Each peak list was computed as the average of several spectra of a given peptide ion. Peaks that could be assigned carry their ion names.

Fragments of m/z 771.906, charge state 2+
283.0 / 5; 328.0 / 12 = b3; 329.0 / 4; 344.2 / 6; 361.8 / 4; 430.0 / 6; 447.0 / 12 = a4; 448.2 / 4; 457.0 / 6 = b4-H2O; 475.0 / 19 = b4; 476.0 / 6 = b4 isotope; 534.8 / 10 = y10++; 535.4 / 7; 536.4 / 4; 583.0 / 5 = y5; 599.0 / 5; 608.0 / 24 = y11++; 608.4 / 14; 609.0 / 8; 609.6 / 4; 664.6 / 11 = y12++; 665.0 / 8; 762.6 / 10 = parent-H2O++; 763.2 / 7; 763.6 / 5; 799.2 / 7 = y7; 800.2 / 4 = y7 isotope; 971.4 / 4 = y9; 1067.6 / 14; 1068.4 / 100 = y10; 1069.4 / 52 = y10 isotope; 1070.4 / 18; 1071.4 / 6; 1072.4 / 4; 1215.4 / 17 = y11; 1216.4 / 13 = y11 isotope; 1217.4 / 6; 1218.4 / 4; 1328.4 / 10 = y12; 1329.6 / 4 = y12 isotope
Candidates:
1. TLLFPTATDSSYVK, 90%
Molecular formula: C71H111N15O23; Theoretical neutral mass: 1541.7977 Da; Matched intensity: 70%; Cleavages seen: 6 of 13; Stretches of unproven order: T1-L2, T6-A7, T8-D9, S10-K14

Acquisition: The sample was prepared from Danio rerio. How were the ions fragmented? By CID. MS2 resolution: low (0.5 m/z tolerance).